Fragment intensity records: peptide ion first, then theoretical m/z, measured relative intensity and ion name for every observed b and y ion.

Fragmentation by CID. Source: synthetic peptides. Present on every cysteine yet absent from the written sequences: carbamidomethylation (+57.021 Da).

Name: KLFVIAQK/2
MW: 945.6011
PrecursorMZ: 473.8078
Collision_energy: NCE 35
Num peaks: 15
147.113 3 y(1)
242.186 8 b(2)
275.171 3 y(2)
346.208 11 y(3)
353.218 1 y(6)++
389.255 4 b(3)
409.760 4 y(7)++
459.293 14 y(4)
488.323 7 b(4)
558.361 17 y(5)
601.407 10 b(5)
672.444 9 b(6)
705.429 100 y(6)
800.503 14 b(7)
818.513 94 y(7)

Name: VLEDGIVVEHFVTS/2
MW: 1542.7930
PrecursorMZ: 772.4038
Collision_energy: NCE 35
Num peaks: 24
342.202 3 b(3)
453.234 2 y(4)
457.229 5 b(4)
514.251 4 b(5)
546.290 10 b(10)++
590.293 11 y(5)
619.824 20 b(11)++
627.335 17 b(6)
666.328 6 y(12)++
669.359 53 b(12)++
719.336 75 y(6)
722.870 2 y(13)++
726.403 24 b(7)
818.404 27 y(7)
825.472 9 b(8)
917.473 34 y(8)
954.514 7 b(9)
1030.557 3 y(9)
1087.578 9 y(10)
1091.573 10 b(10)
1202.605 6 y(11)
1238.642 17 b(11)
1331.648 6 y(12)
1337.710 100 b(12)

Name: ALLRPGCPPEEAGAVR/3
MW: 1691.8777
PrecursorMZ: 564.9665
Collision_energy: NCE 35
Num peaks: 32
185.128 3 b(2)
274.187 1 y(2)
298.213 1 b(3)
301.666 2 y(6)++
304.698 1 b(6)++
345.224 1 y(3)
384.713 18 b(7)++
402.246 13 y(4)
414.714 4 y(8)++
433.239 11 b(8)++
454.314 16 b(4)
463.241 100 y(9)++
473.283 11 y(5)
481.766 5 b(9)++
543.256 10 y(10)++
546.287 29 b(10)++
551.366 5 b(5)
602.326 10 y(6)
608.388 2 b(6)
610.808 11 b(11)++
620.293 19 y(12)++
646.327 21 b(12)++
674.838 4 b(13)++
698.344 11 y(13)++
710.356 3 b(14)++
731.368 4 y(7)
754.886 43 y(14)++
759.890 4 b(15)++
768.419 46 b(7)
811.428 2 y(15)++
828.421 10 y(8)
925.474 9 y(9)

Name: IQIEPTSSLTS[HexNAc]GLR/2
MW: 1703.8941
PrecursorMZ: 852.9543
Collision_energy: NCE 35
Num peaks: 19
242.150 13 b(2)
345.224 4 y(3)
355.234 25 b(3)
484.277 76 b(4)
611.320 2 y(10)++
635.336 3 y(4)
682.377 4 b(6)
732.383 5 y(12)++
736.384 5 y(5)
769.409 7 b(7)
796.412 5 y(13)++
936.500 6 y(7)
969.525 9 b(9)
1023.532 7 y(8)
1070.573 6 b(10)
1124.579 1 y(9)
1221.632 100 y(10)
1350.675 25 y(11)
1463.759 26 y(12)

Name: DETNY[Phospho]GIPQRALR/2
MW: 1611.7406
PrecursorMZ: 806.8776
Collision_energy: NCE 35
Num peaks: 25
288.203 2 y(2)
359.240 4 y(3)
370.730 7 y(6)++
427.272 1 y(7)++
455.783 8 y(8)++
460.167 2 b(4)
515.341 2 y(4)
577.298 3 y(9)++
627.761 2 b(10)++
634.319 5 y(10)++
643.400 2 y(5)
663.280 1 b(11)++
684.843 21 y(11)++
703.197 6 b(5)
740.453 100 y(6)
749.364 36 y(12)++
760.219 4 b(6)
853.537 2 y(7)
873.303 5 b(7)
910.558 4 y(8)
1153.588 2 y(9)
1254.515 2 b(10)
1267.631 1 y(10)
1325.552 1 b(11)
1438.636 4 b(12)

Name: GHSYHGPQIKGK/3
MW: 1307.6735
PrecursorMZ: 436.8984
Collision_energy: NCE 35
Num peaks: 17
195.088 27 b(2)
204.134 5 y(2)
282.120 5 b(3)
291.625 5 b(5)++
320.135 8 b(6)++
335.716 11 y(6)++
364.227 57 y(7)++
445.183 5 b(4)
489.233 5 b(9)++
514.288 11 y(9)++
553.281 8 b(10)++
557.804 100 y(10)++
573.372 11 y(5)
582.242 35 b(5)
639.263 5 b(6)
670.425 8 y(6)
727.446 8 y(7)

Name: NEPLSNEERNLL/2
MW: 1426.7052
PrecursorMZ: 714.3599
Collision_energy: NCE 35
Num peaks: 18
244.093 3 b(2)
454.230 1 b(4)
515.330 3 y(4)
541.262 2 b(5)
592.271 8 b(10)++
592.817 100 y(10)++
644.373 3 y(5)
648.813 42 b(11)++
657.338 1 y(11)++
773.415 2 y(6)
784.347 1 b(7)
887.458 4 y(7)
913.390 1 b(8)
974.490 8 y(8)
1069.491 3 b(9)
1087.574 1 y(9)
1183.534 2 b(10)
1184.627 18 y(10)

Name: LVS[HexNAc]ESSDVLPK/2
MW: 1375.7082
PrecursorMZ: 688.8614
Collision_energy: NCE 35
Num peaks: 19
213.160 52 b(2)
244.166 100 y(2)
286.176 5 y(5)++
357.250 64 y(3)
437.729 3 y(8)++
456.318 32 y(4)
503.271 9 b(3)
571.345 30 y(5)
582.785 41 y(9)++
632.314 13 b(4)
658.377 56 y(6)
719.346 10 b(5)
745.409 81 y(7)
874.452 46 y(8)
921.405 15 b(7)
1020.473 3 b(8)
1133.557 20 b(9)
1164.563 46 y(9)
1230.610 2 b(10)

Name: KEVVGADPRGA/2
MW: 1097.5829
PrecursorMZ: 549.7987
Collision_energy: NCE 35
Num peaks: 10
258.145 2 b(2)
357.213 3 b(3)
400.230 100 y(4)
456.282 4 b(4)
584.340 1 b(6)
643.316 7 y(7)
699.367 88 b(7)
742.384 5 y(8)
841.453 5 y(9)
970.495 5 y(10)

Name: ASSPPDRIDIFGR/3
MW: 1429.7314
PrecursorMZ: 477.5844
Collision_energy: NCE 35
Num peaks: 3
544.796 23 y(9)++
593.322 77 y(10)++
636.838 100 y(11)++

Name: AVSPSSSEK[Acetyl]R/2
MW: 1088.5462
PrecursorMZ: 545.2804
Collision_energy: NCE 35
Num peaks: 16
171.113 3 b(2)
258.145 7 b(3)
345.224 3 y(2)
416.712 83 y(7)++
442.230 3 b(5)
460.228 100 y(8)++
474.267 1 y(3)
509.762 1 y(9)++
529.262 2 b(6)
561.299 4 y(4)
648.331 4 y(5)
735.363 2 y(6)
745.336 1 b(8)
832.416 22 y(7)
915.442 1 b(9)
919.448 14 y(8)

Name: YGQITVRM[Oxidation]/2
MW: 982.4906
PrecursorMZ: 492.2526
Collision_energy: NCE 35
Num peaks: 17
166.053 8 y(1)
221.092 11 b(2)
261.639 2 y(4)++
322.154 30 y(2)
349.151 50 b(3)
382.210 21 y(6)++
409.730 46 b(7)++
410.721 4 y(7)++
421.223 29 y(3)
462.235 36 b(4)
522.270 100 y(4)
563.282 8 b(5)
635.354 67 y(5)
662.351 9 b(6)
763.413 9 y(6)
818.452 22 b(7)
820.435 8 y(7)

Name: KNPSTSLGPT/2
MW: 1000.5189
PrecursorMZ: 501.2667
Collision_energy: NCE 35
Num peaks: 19
217.118 52 y(2)
243.145 28 b(2)
274.140 35 y(3)
340.198 6 b(3)
364.701 2 b(7)++
387.224 22 y(4)
393.211 9 b(8)++
427.230 30 b(4)
441.738 41 b(9)++
474.256 57 y(5)
528.278 20 b(5)
575.304 22 y(6)
615.310 26 b(6)
662.336 7 y(7)
728.394 93 b(7)
759.388 76 y(8)
785.415 100 b(8)
873.431 4 y(9)
882.468 4 b(9)

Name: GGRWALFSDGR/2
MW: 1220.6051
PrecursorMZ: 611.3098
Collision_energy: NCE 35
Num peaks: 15
232.140 52 y(2)
271.151 5 b(3)
434.199 3 y(4)
528.268 2 b(5)
554.288 1 y(9)++
581.268 9 y(5)
582.799 2 y(10)++
641.352 5 b(6)
694.352 7 y(6)
765.389 8 y(7)
788.420 6 b(7)
875.452 2 b(8)
951.468 12 y(8)
990.479 100 b(9)
1047.501 3 b(10)